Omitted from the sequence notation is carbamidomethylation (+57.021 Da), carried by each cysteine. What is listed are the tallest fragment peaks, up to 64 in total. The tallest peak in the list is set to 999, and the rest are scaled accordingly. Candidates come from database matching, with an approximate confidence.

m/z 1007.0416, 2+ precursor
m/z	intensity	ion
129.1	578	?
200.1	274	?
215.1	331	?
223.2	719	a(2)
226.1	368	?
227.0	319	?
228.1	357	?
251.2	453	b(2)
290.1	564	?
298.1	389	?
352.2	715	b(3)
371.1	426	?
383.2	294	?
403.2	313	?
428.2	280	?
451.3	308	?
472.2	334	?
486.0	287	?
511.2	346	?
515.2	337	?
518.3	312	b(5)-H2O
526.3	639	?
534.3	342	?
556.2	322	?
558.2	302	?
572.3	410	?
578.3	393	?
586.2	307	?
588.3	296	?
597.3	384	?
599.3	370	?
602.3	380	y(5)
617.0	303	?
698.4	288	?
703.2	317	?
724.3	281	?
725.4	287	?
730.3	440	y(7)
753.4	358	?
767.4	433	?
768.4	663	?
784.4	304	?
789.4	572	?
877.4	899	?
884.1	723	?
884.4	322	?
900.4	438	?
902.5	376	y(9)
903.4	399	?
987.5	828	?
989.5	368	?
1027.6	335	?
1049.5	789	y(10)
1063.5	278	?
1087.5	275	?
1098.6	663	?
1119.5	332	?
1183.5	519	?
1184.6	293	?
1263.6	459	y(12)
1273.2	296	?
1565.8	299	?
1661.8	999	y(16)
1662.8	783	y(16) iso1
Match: HLTPSTITLFTAGALEQGR
Reliability: highly likely, 90%
PTMs: none | Elemental formula: C89H145N25O28 | Monoisotopic mass: 2012.0691 Da | Error: -0.2 ppm | Protein match: Transketolase, central region (Tery_4645, Q10VV8) | Residues: 501-519 | Protein's organism: Trichodesmium erythraeum | Measured neutral mass: 2012.069 Da

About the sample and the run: Derived from Trichodesmium erythraeum IMS101. Sample conditions: strain: IMS101. Proteins were proteolysed with trypsin. The instrument was Orbitrap Fusion. Fragment m/z values are accurate only to about 0.5.